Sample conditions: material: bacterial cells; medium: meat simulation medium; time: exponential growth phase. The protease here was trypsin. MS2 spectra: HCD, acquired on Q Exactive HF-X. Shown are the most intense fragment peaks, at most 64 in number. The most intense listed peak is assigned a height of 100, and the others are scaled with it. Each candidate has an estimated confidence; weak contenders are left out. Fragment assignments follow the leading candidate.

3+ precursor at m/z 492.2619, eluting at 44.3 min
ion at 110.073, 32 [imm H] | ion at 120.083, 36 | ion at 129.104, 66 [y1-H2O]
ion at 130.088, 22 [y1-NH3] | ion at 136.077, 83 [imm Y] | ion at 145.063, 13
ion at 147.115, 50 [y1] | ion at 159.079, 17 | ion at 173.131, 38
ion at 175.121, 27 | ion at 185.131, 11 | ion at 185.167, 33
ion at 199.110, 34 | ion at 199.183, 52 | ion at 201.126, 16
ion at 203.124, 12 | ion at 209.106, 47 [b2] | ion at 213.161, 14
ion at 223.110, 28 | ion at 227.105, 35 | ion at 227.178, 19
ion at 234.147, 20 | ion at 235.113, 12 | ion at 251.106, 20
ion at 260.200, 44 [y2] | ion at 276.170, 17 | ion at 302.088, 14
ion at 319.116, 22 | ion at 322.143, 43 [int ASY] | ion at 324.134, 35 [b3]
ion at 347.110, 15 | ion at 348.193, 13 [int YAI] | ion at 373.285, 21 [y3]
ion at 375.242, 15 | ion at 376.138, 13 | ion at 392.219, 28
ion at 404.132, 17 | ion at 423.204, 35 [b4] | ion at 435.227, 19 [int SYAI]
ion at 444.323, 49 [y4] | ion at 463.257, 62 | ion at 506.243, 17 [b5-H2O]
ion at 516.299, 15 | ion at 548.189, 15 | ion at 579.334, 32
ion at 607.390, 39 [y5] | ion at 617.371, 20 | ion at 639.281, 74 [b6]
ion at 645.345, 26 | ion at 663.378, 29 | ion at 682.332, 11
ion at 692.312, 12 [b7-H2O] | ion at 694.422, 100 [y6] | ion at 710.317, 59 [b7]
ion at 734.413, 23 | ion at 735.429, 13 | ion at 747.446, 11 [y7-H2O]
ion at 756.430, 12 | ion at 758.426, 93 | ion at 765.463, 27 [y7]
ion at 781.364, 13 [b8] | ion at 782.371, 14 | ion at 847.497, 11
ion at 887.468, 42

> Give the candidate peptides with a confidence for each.
AHDVTDAASYAILK (prob. 99%)

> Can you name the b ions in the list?
b2, b3, b4, b6, b7 and b8.

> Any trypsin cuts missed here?
It has none.

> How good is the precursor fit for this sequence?
m/z (calc) = 492.2561; error = +11.9 ppm.